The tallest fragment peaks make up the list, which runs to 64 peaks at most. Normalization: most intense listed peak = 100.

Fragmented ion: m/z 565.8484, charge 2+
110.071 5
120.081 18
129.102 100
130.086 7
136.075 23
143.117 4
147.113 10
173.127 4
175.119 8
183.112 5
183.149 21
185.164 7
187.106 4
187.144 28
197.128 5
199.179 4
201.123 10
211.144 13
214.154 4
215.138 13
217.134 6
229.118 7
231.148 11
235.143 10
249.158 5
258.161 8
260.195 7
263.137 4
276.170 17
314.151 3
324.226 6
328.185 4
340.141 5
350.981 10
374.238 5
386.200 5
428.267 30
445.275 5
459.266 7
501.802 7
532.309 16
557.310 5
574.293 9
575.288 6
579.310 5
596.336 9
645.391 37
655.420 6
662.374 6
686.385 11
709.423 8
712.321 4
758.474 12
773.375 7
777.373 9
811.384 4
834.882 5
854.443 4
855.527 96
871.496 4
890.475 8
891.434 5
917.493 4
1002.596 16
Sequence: KFPILSANIK
Posterior probability: 99%
Also possible: none
Mods: none
Chemical formula: C54H91N13O13
Calculated mass: 1129.6859 Da
Precursor error: -3.3 ppm
Matched intensity: 55%
Protein: 5'-nucleotidase (NT5E, P21589)
Precursor neutral mass: 1129.682 Da
Order not fixed by the main ion series: none
Annotation:
* 120.081 = imm F
* 129.102 = y1-H2O
* 130.086 = y1-NH3
* 147.113 = y1
* 258.161 = b2-H2O
* 260.195 = y2
* 276.170 = b2
* 324.226 = int PIL
* 374.238 = y3
* 386.200 = int LSAN
* 428.267 = y8^2
* 445.275 = y4
* 501.802 = y9^2
* 532.309 = y5
* 596.336 = int PILSAN
* 645.391 = y6
* 758.474 = y7
* 855.527 = y8
* 871.496 = b8
* 1002.596 = y9

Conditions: The sample was prepared from Homo sapiens. Dissociation method: HCD.